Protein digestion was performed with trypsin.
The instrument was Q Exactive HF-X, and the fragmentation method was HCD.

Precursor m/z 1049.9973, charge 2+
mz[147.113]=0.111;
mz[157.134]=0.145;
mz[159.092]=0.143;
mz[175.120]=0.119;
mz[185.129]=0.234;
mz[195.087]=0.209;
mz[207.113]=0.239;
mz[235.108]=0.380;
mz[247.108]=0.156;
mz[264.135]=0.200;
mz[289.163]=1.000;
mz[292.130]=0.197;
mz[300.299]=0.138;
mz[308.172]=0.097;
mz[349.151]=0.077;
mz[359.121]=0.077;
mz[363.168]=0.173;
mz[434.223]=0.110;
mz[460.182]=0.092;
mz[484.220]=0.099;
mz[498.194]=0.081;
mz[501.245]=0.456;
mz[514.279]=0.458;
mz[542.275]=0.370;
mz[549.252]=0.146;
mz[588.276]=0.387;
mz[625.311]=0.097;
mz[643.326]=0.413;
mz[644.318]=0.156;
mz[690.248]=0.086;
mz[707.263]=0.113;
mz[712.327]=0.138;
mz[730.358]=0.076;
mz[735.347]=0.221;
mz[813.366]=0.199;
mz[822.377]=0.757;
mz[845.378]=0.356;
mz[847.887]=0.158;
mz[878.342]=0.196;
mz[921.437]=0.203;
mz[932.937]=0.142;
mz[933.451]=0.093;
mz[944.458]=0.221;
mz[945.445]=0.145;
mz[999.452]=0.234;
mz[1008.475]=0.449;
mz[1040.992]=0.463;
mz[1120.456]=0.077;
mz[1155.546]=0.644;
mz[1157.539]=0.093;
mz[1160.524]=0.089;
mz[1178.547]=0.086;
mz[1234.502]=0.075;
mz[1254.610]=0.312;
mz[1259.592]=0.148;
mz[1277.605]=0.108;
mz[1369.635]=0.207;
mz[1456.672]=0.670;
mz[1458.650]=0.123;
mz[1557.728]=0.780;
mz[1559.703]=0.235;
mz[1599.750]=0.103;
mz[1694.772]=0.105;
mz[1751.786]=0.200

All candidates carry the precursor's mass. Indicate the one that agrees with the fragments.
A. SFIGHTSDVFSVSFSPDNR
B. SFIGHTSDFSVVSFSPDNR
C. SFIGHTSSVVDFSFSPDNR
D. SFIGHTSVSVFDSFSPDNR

Final answer: A, SFIGHTSDVFSVSFSPDNR.

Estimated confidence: 0.99
Peak assignments: y1+ 175.120; internal GH 195.087; a2+ 207.113; b2+ 235.108; y2+ 289.163; internal IGH 308.172; y4-NH3+ 484.220; y4+ 501.245; a5+ 514.279; b5+ 542.275; y5+ 588.276; b6-H2O+ 625.311; b6+ 643.326; b7+ 730.358; y6+ 735.347; y7+ 822.377; b8+ 845.378; y15++ 847.887; y8+ 921.437; y17++ 932.937; b9+ 944.458; y9+ 1008.475; precursor-H2O++ 1040.992; y10+ 1155.546; b11-H2O+ 1160.524; b11+ 1178.547; y11+ 1254.610; b12-H2O+ 1259.592; b12+ 1277.605; y12+ 1369.635; y13+ 1456.672; y14+ 1557.728; y15+ 1694.772; y16+ 1751.786